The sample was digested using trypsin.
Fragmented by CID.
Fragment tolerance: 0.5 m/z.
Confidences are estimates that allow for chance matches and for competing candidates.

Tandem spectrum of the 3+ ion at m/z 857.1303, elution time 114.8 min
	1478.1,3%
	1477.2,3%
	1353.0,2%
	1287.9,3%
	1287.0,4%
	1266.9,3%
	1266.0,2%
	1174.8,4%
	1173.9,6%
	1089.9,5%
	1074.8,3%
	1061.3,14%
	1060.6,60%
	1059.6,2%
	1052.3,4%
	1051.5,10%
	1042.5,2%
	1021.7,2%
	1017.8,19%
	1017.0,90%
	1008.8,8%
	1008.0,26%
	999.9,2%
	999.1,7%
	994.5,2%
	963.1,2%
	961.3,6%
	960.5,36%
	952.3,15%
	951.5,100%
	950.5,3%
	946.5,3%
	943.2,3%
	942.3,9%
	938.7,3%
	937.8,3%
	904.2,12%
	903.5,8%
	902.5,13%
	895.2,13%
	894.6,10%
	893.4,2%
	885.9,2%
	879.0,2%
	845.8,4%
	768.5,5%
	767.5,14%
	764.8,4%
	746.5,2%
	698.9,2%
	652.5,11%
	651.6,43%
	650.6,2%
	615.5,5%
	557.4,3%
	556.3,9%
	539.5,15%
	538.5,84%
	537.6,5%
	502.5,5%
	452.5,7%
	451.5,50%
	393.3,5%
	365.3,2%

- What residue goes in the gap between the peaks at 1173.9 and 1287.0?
  Gap: 113.1 | Match: leucine or isoleucine (L/I) | Residue mass: 113.1

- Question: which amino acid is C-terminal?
  Lysine (K)

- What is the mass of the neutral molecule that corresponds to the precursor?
  The expression (m/z − 1.00728) × 3 evaluates to 2568.369 Da.

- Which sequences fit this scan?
  TAGYYPNPPLVLSSDETLISK[+304.2071]
Probability: 99%

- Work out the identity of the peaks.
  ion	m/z
y2	538.5
y1	451.5
y3	651.6
y2 M+1	539.5
b7	767.5
y14++	902.5
y3 M+1	652.5
b20-H2O++	1051.5
b17-H2O++	894.6
b5	556.3
y1 M+1	452.5
b11	1173.9
b7 M+1	768.5
b4	393.3
b12	1287.0
b11 M+1	1174.8
y4	764.8
b12 M+1	1287.9
y9-NH3	1266.9
b10	1074.8
b5 M+1	557.4
a4	365.3